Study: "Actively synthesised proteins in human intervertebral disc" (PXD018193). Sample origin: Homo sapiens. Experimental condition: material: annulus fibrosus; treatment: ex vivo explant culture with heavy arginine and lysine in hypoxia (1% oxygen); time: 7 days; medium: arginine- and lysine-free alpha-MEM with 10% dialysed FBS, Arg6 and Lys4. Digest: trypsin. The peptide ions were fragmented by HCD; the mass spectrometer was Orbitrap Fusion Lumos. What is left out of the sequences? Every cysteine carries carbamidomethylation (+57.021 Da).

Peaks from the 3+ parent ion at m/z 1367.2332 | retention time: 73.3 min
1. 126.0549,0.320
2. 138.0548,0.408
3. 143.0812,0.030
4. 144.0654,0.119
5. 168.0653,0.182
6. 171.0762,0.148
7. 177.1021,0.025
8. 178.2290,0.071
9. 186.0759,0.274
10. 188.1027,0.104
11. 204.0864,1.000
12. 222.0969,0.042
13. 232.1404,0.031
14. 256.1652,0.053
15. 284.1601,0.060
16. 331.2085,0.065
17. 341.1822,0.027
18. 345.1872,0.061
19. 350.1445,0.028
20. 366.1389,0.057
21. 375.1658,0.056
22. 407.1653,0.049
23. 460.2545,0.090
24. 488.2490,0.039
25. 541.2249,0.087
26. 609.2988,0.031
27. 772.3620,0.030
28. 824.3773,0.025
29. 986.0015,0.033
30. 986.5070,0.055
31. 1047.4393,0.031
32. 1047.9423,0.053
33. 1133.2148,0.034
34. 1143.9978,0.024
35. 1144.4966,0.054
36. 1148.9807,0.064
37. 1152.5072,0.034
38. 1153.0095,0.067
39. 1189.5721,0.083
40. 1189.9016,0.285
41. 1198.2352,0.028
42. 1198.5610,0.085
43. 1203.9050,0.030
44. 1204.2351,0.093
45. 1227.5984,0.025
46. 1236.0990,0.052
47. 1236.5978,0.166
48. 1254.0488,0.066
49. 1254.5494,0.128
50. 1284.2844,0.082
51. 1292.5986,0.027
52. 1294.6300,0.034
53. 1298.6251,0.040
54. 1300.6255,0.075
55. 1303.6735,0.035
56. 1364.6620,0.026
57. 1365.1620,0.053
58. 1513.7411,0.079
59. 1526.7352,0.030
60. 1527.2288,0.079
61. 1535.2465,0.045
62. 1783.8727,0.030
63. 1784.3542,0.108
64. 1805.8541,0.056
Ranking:
1. LPHDCFQNATNSFYYDVGR, glycosylated (about 1794 Da of glycan, composition uncertain), taking the precursor as the M+2 isotope peak	0.90
What each peak is: y2 = 232.14, y3 = 331.21, y5 = 609.30, y6 = 772.36, y11 = 1292.60, y17(2+) = 1047.44, oxonium HexNAc fragment = 138.05, oxonium HexNAc fragment = 144.07, oxonium HexNAc-2H2O = 168.07, oxonium HexNAc-H2O = 186.08, oxonium HexNAc = 204.09, oxonium HexHexNAc = 366.14, Y0(2+) = 1152.51, Y1(2+) = 1254.05, int. PHD = 350.14, int. YYDV = 541.22, y17(2+) iso1 = 1047.94, Y0(2+) iso1 = 1153.01, Y1(2+) iso1 = 1254.55